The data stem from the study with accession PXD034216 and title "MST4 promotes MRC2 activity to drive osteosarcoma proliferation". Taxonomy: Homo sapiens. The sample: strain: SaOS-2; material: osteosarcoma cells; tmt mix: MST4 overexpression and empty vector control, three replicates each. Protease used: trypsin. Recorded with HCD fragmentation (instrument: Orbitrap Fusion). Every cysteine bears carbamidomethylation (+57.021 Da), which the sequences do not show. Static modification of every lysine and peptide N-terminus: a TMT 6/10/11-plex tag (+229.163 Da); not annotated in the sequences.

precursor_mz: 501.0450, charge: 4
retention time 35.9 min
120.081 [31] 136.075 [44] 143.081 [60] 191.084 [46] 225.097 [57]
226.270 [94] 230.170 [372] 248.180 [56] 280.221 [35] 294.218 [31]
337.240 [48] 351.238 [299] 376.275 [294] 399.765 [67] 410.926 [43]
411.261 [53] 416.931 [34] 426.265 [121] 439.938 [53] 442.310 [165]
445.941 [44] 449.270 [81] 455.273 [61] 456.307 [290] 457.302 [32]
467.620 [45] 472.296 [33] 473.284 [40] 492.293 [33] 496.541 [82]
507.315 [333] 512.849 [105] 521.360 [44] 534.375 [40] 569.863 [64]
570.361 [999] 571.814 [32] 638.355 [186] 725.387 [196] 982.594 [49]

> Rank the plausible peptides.
KNPLIDHSMMK (99%)

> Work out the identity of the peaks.
225.10  int(HS)
230.17  tag ion
294.22  b(1)++
351.24  b(2)++
376.28  y(1)
399.77  b(3)++
426.27  b(7)+++
455.27  b(8)+++
456.31  b(4)++
496.54  precursor-H2O++++
507.32  y(2)
512.85  b(5)++
570.36  b(6)++
638.36  y(3)
725.39  y(4)

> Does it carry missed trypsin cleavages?
1, namely after K1.

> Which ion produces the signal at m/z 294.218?
For m/z 294.218, the assignment is b(1)++: the first residue (K), charge 2+.

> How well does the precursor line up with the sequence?
That is an error of -0.5 ppm, since the calculated m/z is 501.0453.

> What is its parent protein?
Centrosomal protein of 78 kDa (CEP78, Q5JTW2), residues 293 to 303.